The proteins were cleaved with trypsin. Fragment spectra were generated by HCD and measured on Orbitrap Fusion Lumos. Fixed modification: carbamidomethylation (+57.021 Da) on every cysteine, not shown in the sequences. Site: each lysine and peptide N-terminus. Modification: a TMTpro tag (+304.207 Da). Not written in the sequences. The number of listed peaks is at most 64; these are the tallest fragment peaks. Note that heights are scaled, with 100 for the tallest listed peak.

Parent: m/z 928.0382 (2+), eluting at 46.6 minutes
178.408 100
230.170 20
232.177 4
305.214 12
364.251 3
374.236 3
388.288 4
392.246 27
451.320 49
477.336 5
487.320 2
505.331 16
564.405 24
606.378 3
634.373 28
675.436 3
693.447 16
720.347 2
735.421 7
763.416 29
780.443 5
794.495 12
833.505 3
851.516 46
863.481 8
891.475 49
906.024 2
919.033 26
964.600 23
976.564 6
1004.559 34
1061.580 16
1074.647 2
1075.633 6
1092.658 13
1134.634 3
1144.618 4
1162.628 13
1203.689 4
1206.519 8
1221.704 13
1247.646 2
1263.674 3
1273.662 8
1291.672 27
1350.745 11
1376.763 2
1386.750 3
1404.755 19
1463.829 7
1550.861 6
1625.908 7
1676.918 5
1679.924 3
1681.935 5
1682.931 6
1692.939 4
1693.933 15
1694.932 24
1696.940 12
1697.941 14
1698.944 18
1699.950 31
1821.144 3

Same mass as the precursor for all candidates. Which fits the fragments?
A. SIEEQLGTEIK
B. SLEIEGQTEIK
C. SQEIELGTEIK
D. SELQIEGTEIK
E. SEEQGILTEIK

Which one? A, SIEEQLGTEIK. Looking at matched b and y ions, we get 20 for A, 14 for B, 14 for C, 14 for D and 10 for E.

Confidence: near certain, 99%
Ions assigned:
305.214,cleaved tag
364.251,a1
392.246,b1
451.320,y1
477.336,a2
487.320,b2-18
505.331,b2
564.405,y2
606.378,a3
634.373,b3
675.436,y3-18
693.447,y3
735.421,a4
763.416,b4
794.495,y4
833.505,y5-18
851.516,y5
863.481,a5
891.475,b5
919.033,prec-18^2+
964.600,y6
976.564,a6
1004.559,b6
1061.580,b7
1074.647,y7-18
1075.633,y7-17
1092.658,y7
1134.634,a8
1144.618,b8-18
1162.628,b8
1203.689,y8-18
1221.704,y8
1263.674,a9
1273.662,b9-18
1291.672,b9
1350.745,y9
1376.763,a10
1386.750,b10-18
1404.755,b10
1463.829,y10